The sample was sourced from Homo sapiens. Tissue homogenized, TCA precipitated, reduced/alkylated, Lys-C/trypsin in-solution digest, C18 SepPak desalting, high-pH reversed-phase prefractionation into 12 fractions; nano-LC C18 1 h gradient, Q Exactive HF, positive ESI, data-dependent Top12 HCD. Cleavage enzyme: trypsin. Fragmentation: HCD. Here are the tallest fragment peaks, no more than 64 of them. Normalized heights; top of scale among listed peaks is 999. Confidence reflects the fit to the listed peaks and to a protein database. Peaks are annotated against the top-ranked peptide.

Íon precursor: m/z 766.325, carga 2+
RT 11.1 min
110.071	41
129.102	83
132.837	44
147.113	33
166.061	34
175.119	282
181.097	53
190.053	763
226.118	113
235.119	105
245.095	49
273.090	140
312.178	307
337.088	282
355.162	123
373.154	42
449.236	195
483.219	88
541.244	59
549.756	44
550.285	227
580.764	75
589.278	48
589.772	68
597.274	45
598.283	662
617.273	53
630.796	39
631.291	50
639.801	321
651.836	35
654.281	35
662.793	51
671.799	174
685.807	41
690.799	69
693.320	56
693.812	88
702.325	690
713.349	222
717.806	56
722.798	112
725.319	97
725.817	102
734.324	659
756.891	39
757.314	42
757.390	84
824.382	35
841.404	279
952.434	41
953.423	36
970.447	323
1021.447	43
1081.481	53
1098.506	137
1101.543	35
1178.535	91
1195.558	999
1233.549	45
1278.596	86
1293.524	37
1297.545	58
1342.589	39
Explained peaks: [(110.071, "H immonium"), (175.119, "y1"), (190.053, "b1"), (226.118, "internal PQ"), (245.095, "internal M(ox)P"), (273.090, "b2-CH4SO"), (312.178, "y2"), (337.088, "b2"), (355.162, "internal PQE"), (373.154, "internal M(ox)PQ"), (449.236, "y3"), (483.219, "internal PQEQ"), (541.244, "y8-NH3(2+)"), (549.756, "y8(2+)"), (550.285, "y4"), (589.278, "y9-H2O(2+)"), (589.772, "y9-NH3(2+)"), (598.283, "y9(2+)"), (639.801, "y10-CH4SO(2+)"), (662.793, "y10-H2O(2+)"), (671.799, "y10(2+)"), (713.349, "y5"), (734.324, "parent-CH4SO(2+)"), (757.314, "parent-H2O(2+)"), (824.382, "y6-NH3"), (841.404, "y6"), (952.434, "y7-H2O"), (953.423, "y7-NH3"), (970.447, "y7"), (1081.481, "y8-NH3"), (1098.506, "y8"), (1178.535, "y9-NH3"), (1195.558, "y9"), (1278.596, "y10-CH4SO"), (1293.524, "b10-CH4SO"), (1342.589, "y10")]
Candidate peptides:
  (ac)-M(ox)M(ox)PQEQYTHHR (prob. 0.99)
Calculated monoisotopic mass: 1530.6344 Da; Backbone bonds with an ion: 10 of 10; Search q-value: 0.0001; Measured neutral mass: 1530.635 Da